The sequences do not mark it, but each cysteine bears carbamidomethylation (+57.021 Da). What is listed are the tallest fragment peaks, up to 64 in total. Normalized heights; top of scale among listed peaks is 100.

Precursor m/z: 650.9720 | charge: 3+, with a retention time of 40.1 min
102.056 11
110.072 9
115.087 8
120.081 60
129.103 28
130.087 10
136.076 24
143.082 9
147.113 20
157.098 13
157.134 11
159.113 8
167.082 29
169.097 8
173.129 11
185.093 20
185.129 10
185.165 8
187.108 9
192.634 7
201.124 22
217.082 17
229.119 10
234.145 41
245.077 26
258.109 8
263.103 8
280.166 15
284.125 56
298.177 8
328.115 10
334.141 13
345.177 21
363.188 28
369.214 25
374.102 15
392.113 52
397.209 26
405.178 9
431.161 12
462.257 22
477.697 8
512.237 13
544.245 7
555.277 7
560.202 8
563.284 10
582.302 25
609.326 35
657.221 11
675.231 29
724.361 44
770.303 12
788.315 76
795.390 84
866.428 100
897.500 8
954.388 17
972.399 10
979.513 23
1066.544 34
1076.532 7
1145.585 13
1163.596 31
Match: DEM(ox)PADLPSLAADFVESK
How sure: 99%
PTMs: oxidation on M3; Elemental formula: C84H131N19O32S; Calculated mass: 1949.8928 Da; Intensity explained: 88%; Backbone bonds with an ion: 14 of 17; Organism: Homo sapiens; Precursor neutral mass: 1949.894 Da
Ions assigned: imm. E 102.06 | int AA-CO 115.09 | imm. F 120.08 | y1-H2O 129.10 | y1-NH3 130.09 | int AA 143.08 | y1 147.11 | int PS-CO 157.10 | int LA-CO 157.13 | int PS-H2O 167.08 | int PA 169.10 | int SL-CO 173.13 | int PS 185.09 | int LA 185.13 | int SL 201.12 | a2 217.08 | int DL 229.12 | y2 234.15 | b2 245.08 | int AAD 258.11 | int DF 263.10 | int LPS-H2O 280.17 | int PAD 284.13 | int LPS 298.18 | b3-CH4SO 328.12 | int ADF 334.14 | y3-H2O 345.18 | y3 363.19 | int PSLA 369.21 | b3-H2O 374.10 | b3 392.11 | int PADL 397.21 | int AADF 405.18 | int M(ox)PAD 431.16 | y4 462.26 | int PSLAAD 555.28 | b5 560.20 | y11^2+ 582.30 | y5 609.33 | b6-H2O 657.22 | b6 675.23 | b7-H2O 770.30 | b7 788.32 | y7 795.39 | y8 866.43 | b9-H2O 954.39 | b9 972.40 | y9 979.51 | y10 1066.54 | y11-H2O 1145.59 | y11 1163.60

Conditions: The analysed material came from Homo sapiens. Experimental condition: material: blood plasma; clinical group: obesity; extract: undepleted plasma digest. Fragmentation was done with HCD.